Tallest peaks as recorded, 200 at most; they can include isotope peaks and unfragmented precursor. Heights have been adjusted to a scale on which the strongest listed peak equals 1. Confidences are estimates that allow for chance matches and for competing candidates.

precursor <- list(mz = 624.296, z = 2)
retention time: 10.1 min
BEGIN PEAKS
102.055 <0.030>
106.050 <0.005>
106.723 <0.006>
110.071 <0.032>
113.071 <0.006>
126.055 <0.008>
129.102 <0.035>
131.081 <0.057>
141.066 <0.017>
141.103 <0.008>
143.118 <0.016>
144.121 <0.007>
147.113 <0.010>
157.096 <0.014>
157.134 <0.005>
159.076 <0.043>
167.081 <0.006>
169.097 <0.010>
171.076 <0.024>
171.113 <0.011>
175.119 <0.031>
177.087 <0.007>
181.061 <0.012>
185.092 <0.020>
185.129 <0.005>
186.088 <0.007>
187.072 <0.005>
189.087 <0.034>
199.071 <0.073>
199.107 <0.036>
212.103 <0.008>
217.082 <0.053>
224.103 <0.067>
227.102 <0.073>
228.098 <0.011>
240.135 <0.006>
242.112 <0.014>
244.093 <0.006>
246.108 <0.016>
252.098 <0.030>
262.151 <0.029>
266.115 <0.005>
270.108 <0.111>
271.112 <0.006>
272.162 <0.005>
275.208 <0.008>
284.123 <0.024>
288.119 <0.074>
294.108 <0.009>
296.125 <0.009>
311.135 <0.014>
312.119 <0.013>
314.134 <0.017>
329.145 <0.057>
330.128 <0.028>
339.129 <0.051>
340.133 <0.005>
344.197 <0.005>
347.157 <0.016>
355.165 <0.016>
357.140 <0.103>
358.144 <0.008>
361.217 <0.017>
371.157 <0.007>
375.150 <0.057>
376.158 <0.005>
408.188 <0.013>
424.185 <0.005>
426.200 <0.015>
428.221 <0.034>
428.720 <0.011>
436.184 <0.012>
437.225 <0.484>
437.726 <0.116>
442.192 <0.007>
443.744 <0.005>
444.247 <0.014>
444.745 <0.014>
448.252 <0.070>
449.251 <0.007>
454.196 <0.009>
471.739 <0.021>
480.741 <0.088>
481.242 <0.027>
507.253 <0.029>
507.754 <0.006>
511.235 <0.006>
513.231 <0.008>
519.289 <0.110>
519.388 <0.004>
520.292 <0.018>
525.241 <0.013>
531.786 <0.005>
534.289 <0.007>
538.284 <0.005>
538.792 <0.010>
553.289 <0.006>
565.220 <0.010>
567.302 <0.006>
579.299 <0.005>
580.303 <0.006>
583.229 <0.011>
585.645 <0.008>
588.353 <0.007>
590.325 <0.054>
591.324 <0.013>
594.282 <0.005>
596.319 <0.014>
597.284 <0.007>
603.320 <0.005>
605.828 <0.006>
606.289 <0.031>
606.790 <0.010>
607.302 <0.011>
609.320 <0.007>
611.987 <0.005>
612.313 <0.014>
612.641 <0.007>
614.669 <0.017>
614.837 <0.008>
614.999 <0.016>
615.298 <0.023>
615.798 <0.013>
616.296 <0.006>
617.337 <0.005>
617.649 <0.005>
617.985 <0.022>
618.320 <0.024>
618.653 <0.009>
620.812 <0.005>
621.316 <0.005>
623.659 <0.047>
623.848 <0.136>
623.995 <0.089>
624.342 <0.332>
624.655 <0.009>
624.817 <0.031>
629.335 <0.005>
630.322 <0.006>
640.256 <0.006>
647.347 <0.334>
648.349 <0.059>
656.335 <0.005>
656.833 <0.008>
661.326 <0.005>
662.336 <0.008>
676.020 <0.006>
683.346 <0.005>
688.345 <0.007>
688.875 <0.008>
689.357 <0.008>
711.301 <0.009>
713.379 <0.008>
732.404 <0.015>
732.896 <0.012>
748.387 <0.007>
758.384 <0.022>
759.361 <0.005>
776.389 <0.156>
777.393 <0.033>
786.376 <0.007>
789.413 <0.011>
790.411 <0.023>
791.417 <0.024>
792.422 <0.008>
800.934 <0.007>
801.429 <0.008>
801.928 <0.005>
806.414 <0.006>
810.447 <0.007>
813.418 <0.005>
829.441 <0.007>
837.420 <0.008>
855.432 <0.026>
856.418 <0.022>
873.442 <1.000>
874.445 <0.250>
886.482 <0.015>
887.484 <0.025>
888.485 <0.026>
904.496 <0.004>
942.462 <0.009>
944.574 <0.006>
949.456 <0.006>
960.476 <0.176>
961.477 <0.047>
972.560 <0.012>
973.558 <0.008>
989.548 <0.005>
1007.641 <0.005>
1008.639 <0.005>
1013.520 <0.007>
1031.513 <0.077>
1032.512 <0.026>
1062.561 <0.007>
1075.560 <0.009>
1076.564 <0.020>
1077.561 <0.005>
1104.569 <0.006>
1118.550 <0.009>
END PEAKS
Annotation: y1 175.119 | y2 262.151 | y3 361.217 | y4 448.252 | y5 519.289 | y6 590.325 | y7 647.347 | y8 776.389 | y9 873.442 | y9(2+) 437.225 | y10 960.476 | y10(2+) 480.741 | y11 1031.513 | y12 1118.550 | b2 217.082 | b3 288.119 | b4 375.150 | y3-NH3 344.197 | y7-H2O 629.335 | y7-NH3 630.322 | y8-H2O 758.384 | y8-NH3 759.361 | y9-H2O 855.432 | y9-NH3 856.418 | y9-H2O(2+) 428.221 | y10-H2O 942.462 | y10-H2O(2+) 471.739 | y11-H2O(2+) 507.253 | b2-H2O 199.071 | b3-H2O 270.108 | b4-H2O 357.140 | b5-H2O 454.196 | b7-H2O 640.256 | b8-H2O 711.301 | a1 102.055 | a2 189.087 | a4 347.157 | internal SA-CO 131.081 | internal SA-H2O 141.066 | internal SP-CO 157.096 | internal SA 159.076 | internal SP-H2O 167.081 | internal SP 185.092 | internal EG 187.072 | internal PE-CO 199.107 | internal PE 227.102 | internal SAS-H2O 228.098 | internal SAS 246.108 | internal PEG-H2O 266.115 | internal PEG 284.123 | internal SPE-H2O 296.125 | internal SPE 314.134 | internal EGAA 329.145 | internal SPEG 371.157 | internal PEGAA 426.200 | internal PEGAAS 513.231 | b3-H2O isotope 271.112 | b4-H2O isotope 358.144 | b4 isotope 376.158 | y9-H2O(2+) isotope 428.720 | y9(2+) isotope 437.726 | y4 isotope 449.251 | y10(2+) isotope 481.242 | y11-H2O(2+) isotope 507.754 | y5 isotope 520.292 | y6 isotope 591.324 | y7 isotope 648.349 | y8 isotope 777.393 | y9 isotope 874.445 | y10 isotope 961.477 | y11 isotope 1032.512
Suggested sequence: ESASPEGAASVSR
Confidence in the match: 99%
Modifications: none
Molecular formula: C49H82N16O22
Theoretical neutral mass: 1246.5790 Da
Matched intensity: 69%
Cleavages seen: 12 of 12
Protein match: Metal dependent phosphohydrolase (Amuc_0264, B2UMF8)
Location: 15-27
Taxon: Akkermansia muciniphila
Order not shown by the fragments: none

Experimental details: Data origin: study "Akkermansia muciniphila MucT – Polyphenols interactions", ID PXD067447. Sample origin: Akkermansia muciniphila ATCC BAA-835. Cell pellets lysed by sonication in Tris buffer, proteins reduced, alkylated and trypsin digested; peptides analysed by nanoLC-MS/MS on an nLC1000 with an Orbitrap Exploris 480. Experimental condition: strain: MucT (ATCC BAA-835); material: cells; medium: basal medium; treatment: vehicle control; time: 12 h. Digestion protease: trypsin. Fragment spectra were generated by HCD and measured on Orbitrap Exploris 480.